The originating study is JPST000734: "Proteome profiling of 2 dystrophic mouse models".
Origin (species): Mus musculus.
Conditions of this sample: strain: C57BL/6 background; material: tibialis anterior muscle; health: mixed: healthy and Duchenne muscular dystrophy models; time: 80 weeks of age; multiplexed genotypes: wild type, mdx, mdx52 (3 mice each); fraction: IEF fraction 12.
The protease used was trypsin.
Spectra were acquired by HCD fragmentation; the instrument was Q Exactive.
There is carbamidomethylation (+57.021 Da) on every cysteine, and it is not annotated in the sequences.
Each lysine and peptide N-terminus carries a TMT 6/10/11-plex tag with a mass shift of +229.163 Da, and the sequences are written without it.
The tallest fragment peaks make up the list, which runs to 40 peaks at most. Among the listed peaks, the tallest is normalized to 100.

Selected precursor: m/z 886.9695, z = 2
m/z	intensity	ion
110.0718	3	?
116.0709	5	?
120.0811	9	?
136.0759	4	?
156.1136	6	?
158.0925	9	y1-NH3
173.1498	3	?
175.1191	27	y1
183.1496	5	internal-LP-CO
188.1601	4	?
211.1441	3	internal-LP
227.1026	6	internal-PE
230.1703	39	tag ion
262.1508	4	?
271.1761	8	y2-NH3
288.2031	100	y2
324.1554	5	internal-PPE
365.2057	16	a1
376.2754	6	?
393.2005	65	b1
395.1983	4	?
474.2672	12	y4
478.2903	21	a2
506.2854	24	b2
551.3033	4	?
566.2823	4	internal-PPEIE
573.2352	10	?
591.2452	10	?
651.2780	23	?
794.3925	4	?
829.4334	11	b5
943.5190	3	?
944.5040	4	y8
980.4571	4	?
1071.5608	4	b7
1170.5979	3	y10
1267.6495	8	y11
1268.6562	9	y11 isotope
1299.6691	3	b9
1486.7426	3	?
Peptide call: M(diox)LPPEIELDADLR (confidence 0.90)
Modified residues: dioxidation on M1; Chemical formula: C74[13C]4H130N17[15N]O26S; Calculated monoisotopic mass: 1771.9229 Da; Error: +0.9 ppm; Intensity explained: 78%; Bonds covered: 8 of 12; Protein match: Titin (Ttn, A2ASS6); Position in protein: 23644-23656